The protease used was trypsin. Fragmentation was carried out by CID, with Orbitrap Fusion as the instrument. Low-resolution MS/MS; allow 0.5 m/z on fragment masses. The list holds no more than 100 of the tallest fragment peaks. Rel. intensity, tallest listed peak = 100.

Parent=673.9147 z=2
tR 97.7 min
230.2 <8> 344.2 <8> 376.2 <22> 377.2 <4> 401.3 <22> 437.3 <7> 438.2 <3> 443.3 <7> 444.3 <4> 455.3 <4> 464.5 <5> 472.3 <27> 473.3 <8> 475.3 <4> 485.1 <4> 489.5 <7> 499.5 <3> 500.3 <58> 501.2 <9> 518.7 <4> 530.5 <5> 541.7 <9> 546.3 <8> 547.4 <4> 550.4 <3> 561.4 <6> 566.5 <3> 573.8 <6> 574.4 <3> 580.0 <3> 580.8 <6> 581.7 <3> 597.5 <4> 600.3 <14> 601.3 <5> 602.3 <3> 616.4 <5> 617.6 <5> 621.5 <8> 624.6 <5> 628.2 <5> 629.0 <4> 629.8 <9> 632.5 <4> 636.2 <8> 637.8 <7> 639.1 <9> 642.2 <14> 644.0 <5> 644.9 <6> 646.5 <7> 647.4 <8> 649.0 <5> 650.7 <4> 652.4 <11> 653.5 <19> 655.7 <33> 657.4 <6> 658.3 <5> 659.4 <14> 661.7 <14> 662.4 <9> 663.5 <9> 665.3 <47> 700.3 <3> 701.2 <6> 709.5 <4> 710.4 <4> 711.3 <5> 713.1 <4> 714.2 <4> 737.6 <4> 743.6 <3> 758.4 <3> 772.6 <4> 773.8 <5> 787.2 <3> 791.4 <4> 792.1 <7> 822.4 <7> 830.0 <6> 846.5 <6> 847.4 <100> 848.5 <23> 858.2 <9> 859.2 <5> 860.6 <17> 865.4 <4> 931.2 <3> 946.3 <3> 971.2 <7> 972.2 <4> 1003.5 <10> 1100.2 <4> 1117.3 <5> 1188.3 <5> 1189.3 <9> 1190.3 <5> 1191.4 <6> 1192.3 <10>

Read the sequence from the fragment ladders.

The neutral mass is 1345.815 Da for the 2+ precursor at m/z 673.9147.

y series, read from the C-terminus, beginning at water plus a proton (19.018):
y1 376.2: +357.2 = K(+229.16)
y ion 847.4: +471.2 = a gap that fits K(+229.16) + N (order open)
y ion 1003.5: +156.1 = a gap that fits R, or G + V (order open)
Taking the last y ion from MH+ leaves 343.3 = N with the terminal +229.16

Beginning at a proton (1.007), read the b ions from the N-terminus:
b1 344.2: +343.2 = N with the terminal +229.16
b2 401.3: +57.1 = G
b3 500.3: +99.0 = V
b5 711.3: +211.0 = a gap that fits N + P (order open)
b6 858.2: +146.9 = F
(MH+ - H2O) less the final b ion: 470.6 = a gap that fits K(+229.16) + L/I (order open)

Across the two ladders, b 858.2 to the complement of y 376.2: 113.4 = L/I

The steps fix [TMT6plex]-NGV(211.0 Da)FLK[TMT6plex], where a mass stands for residues that they leave open. Leu and Ile weigh the same, so both are written L.

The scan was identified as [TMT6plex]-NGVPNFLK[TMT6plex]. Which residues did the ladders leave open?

PN weighs 211.096, for the gap of 211.0.
Calculated mass 1345.812 Da; observed 1345.815 Da.

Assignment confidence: firm, 99%
Annotation: b1+ at 344.2, y1+ at 376.2, y1+ M+1 at 377.2, b2+ at 401.3, a3+ or y2-NH3+ at 472.3, b3+ at 500.3, b3+ M+1 at 501.2, precursor-H2O++ at 665.3, b5+ at 711.3, y5+ at 847.4, y5+ M+1 at 848.5, b6+ at 858.2, b6+ M+1 at 859.2, y7+ at 1003.5